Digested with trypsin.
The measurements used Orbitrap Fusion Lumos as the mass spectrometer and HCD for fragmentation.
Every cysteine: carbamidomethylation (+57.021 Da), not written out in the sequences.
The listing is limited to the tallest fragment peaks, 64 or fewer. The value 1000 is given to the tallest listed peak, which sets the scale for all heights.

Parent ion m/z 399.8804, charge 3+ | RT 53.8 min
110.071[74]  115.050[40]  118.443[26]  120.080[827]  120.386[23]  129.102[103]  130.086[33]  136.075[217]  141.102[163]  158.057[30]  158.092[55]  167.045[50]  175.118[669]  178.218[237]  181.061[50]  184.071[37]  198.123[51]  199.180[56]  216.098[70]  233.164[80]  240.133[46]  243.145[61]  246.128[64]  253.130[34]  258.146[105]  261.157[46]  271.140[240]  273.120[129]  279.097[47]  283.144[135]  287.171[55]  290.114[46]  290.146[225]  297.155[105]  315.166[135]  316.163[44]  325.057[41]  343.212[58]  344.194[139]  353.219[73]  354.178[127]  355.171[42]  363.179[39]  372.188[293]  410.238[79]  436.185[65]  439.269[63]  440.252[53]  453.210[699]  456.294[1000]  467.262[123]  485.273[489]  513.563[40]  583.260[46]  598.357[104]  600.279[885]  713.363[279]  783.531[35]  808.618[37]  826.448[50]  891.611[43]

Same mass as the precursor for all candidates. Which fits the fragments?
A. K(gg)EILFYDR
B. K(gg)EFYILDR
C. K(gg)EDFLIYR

Chosen: A (K(gg)EILFYDR). Number of matched b and y ions: 9 for A, 4 for B and 3 for C.

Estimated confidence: almost certain
Fragment assignments: 120.080 (immonium F); 136.075 (immonium Y); 158.092 (y1-17); 175.118 (y1); 273.120 (y2-17); 279.097 (int. YD); 290.146 (y2); 344.194 (a2); 354.178 (b2-18); 372.188 (b2); 436.185 (y3-17); 453.210 (y3); 467.262 (b3-18); 485.273 (b3); 598.357 (b4); 600.279 (y4); 713.363 (y5); 826.448 (y6)